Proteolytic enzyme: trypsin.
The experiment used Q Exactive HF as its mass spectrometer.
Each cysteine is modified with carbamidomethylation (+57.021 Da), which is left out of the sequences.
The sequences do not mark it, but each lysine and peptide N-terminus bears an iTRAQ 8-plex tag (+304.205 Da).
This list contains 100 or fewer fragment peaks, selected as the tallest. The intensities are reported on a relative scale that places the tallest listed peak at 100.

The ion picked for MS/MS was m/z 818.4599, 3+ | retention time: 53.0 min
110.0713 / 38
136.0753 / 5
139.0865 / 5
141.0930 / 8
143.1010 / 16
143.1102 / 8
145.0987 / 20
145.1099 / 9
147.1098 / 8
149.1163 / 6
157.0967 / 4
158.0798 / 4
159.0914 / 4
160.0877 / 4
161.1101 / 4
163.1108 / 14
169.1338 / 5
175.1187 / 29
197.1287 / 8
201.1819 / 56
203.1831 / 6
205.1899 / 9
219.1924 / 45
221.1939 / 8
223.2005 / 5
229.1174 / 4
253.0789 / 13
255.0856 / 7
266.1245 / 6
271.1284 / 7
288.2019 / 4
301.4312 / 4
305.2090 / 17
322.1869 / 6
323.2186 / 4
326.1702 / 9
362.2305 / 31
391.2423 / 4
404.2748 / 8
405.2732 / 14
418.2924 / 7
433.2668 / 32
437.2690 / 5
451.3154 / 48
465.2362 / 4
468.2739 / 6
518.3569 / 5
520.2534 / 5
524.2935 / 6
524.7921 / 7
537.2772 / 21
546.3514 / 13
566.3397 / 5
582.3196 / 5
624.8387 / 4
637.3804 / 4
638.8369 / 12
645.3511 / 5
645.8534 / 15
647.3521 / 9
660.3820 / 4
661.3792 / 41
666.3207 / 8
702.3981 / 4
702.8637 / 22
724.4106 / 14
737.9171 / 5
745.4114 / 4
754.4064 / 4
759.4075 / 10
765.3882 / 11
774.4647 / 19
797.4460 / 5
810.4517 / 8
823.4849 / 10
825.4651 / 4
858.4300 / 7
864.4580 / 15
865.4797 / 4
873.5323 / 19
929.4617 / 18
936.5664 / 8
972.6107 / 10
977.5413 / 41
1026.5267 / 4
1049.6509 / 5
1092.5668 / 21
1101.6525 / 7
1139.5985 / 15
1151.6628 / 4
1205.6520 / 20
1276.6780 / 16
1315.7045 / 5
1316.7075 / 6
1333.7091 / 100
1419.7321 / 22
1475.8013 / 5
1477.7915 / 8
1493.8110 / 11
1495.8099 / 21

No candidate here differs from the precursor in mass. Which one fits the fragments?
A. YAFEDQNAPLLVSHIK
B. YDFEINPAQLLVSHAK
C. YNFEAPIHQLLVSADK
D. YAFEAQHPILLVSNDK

Option C: YNFEAPIHQLLVSADK. Per candidate, the matched b and y ions number 2 for A, 2 for B, 18 for C and 4 for D.

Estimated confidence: 0.99
Fragment assignments: 110.0713 (imm(H)) | 136.0753 (imm(Y)) | 451.3154 (y1) | 468.2739 (b1) | 566.3397 (y2) | 582.3196 (b2) | 637.3804 (y3) | 638.8369 (b8^2) | 702.8637 (b9^2) | 724.4106 (y4) | 759.4075 (b10^2) | 823.4849 (y5) | 858.4300 (b4) | 865.4797 (b12^2) | 929.4617 (b5) | 936.5664 (y6) | 1026.5267 (b6) | 1049.6509 (y7) | 1139.5985 (b7) | 1276.6780 (b8)